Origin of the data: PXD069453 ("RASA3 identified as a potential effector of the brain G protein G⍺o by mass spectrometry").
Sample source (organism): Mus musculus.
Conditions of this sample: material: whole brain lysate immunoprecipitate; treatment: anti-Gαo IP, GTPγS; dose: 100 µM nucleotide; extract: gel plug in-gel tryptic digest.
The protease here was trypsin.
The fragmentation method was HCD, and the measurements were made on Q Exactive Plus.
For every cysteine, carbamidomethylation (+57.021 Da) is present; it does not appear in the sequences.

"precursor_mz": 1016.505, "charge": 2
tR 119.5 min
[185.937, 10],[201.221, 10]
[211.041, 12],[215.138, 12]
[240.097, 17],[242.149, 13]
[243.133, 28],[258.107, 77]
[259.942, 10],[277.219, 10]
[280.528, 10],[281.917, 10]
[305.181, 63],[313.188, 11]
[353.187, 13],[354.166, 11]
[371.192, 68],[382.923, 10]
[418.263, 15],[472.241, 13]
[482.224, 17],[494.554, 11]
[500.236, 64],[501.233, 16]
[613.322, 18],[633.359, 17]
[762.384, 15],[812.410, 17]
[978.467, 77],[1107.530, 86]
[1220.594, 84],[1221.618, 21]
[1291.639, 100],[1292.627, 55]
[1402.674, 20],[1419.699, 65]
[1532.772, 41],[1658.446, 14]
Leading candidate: LEQEIQALESEESQISAK, probability 0.99
Modified residues: none | Chemical formula: C85H142N22O35 | Share of listed intensity explained: 83% | Protein match: PALM2-AKAP2 fusion protein (Pakap, O54931) | Protein's organism: Mus musculus | Measured neutral mass: 2030.995 Da | Residues whose order the peaks leave open: L1-E2, S10-E11, S13-Q14, S16-K18
Marked peaks:
- a2+, 215.138
- internal-EQ-H2O, 240.097
- internal-IQ, 242.149
- b2+, 243.133
- internal-EQ, 258.107
- y3+, 305.181
- internal-IQA, 313.188
- b3-H2O+, 353.187
- b3-NH3+, 354.166
- b3+, 371.192
- y4+, 418.263
- a4+, 472.241
- b4-H2O+, 482.224
- b4+, 500.236
- b5+, 613.322
- y6+, 633.359
- y7+, 762.384
- b7+, 812.410
- y9+, 978.467
- y10+, 1107.530
- y11+, 1220.594
- y12+, 1291.639
- y13-NH3+, 1402.674
- y13+, 1419.699
- y14+, 1532.772